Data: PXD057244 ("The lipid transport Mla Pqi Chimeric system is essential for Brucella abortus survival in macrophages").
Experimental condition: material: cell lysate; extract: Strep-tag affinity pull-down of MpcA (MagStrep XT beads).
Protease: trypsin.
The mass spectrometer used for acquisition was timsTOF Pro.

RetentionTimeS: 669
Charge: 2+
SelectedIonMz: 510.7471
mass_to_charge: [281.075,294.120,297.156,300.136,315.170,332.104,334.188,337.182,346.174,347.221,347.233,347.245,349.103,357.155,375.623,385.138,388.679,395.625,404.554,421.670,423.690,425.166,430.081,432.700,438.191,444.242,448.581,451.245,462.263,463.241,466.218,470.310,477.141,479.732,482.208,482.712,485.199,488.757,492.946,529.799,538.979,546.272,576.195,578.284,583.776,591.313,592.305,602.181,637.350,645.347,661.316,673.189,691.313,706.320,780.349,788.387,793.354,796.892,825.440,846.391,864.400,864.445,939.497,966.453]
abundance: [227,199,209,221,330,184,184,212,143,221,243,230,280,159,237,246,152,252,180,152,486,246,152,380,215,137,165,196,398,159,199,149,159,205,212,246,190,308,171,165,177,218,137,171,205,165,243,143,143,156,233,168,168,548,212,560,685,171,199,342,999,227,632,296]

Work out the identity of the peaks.
y(3) +SLK at 347.233 | y(4) +N(deam) at 462.263 | y(5) +E at 591.313 | y(6) +D at 706.320 | y(7) +S at 793.354 | y(8) +A at 864.400 | y(8)²⁺ at 432.700 | b(4) at 315.170 | y(4)-H2O at 444.242 | y(8)-H2O at 846.391 | y(8)-H2O²⁺ at 423.690 | b(4)-H2O at 297.156

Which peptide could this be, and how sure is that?
GVASDEN(deam)SLK (prob. 0.98)